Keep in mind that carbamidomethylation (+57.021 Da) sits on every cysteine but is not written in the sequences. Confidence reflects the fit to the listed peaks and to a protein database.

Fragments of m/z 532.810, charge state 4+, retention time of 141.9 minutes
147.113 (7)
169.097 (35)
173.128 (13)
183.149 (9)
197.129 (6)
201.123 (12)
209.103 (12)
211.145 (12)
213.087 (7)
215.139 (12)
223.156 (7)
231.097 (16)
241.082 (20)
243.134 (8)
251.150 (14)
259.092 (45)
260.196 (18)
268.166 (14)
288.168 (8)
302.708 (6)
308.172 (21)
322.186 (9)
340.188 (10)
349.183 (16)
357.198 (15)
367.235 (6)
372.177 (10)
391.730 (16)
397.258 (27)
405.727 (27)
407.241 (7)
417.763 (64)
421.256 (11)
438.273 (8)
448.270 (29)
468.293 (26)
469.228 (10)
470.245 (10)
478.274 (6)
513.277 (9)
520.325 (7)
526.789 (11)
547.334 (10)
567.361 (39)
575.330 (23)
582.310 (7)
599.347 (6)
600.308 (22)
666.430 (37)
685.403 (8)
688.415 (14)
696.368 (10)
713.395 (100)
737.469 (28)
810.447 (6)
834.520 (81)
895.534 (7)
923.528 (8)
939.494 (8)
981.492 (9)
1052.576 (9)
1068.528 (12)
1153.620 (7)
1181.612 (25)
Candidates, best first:
- LSLRENPLEEIPAVVAHLK [0.99]
Modifications: none
Share of listed intensity explained: 83%
Cleavages seen: 15 of 18
Taxon: Caenorhabditis elegans
Measured neutral mass: 2127.211 Da
Order not fixed by the main ion series: L1-S2, L3-E5
Peak annotations: b6 713.395 | y8 834.520 | y8^2 417.763 | int EE 259.092 | y5 567.361 | y6 666.430 | int PA 169.097 | y7 737.469 | b7^2 405.727 | y3 397.258 | y4 468.293 | b10 1181.612 | int PAVVAH 575.330 | int VAH 308.172 | int EE-H2O 241.082 | y2 260.196 | int EE-CO 231.097 | b6^2 357.198 | int HL 251.150 | int PAV 268.166 | a2 173.128 | b2 201.123 | int AH 209.103 | int LE-CO 215.139 | int PL 211.145 | int VAHL 421.256 | b9^2 526.789 | int PLEE 469.228 | int LEE 372.177 | int PLE 340.188 | int AHL 322.186 | int PL-CO 183.149 | b9 1052.576 | int LREN 513.277 | a6 685.403 | int LE 243.134 | b8 923.528 | int PAVVA 438.273 | int HL-CO 223.156 | a8 895.534 | y1 147.113 | int VVAH 407.241 | a10 1153.620 | b10-H2O^2 582.310 | b7 810.447 | b5 599.347 | int PAVV 367.235

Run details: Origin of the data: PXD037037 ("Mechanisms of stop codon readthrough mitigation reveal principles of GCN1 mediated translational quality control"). The study's record names Caenorhabditis elegans and Homo sapiens. Protein digestion was performed with trypsin. Setup: Q Exactive HF, HCD.